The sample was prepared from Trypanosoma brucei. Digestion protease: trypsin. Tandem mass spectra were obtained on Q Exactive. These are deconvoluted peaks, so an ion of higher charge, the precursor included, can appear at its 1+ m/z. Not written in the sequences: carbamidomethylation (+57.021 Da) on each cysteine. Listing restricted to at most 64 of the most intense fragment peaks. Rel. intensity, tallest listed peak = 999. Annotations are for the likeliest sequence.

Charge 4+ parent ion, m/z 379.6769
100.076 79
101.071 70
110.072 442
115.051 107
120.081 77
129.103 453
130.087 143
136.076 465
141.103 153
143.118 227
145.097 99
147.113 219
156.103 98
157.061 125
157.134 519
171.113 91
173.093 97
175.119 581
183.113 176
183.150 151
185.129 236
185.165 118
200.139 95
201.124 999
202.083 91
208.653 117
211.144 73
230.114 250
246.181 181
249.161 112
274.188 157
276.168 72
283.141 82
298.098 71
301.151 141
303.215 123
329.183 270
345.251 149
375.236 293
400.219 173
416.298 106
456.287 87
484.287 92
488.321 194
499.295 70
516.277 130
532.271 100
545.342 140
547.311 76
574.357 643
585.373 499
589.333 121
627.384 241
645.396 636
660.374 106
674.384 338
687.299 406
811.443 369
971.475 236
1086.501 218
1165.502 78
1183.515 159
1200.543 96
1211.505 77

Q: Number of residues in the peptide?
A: Residue count: 12.

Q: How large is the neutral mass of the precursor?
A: 1514.678 Da, calculated as (m/z − 1.00728) × 4.

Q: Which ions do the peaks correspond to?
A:
- 175.119: y(1)
- 303.215: y(2)
- 416.298: y(3)
- 208.653: y(3) 2+
- 545.342: y(4)
- 674.384: y(5)
- 811.443: y(6)
- 971.475: y(7)
- 1086.501: y(8)
- 1200.543: y(9)
- 200.139: y(3)-NH3 2+
- 329.183: y(5)-NH3 2+
- 1183.515: y(9)-NH3
- 201.124: a(2)
- 110.072: Imm-H

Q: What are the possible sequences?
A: DLSNDCHEELKR
Probability: 0.99
Alternative assignments: none found

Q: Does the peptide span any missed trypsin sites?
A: 1 in total, after K11.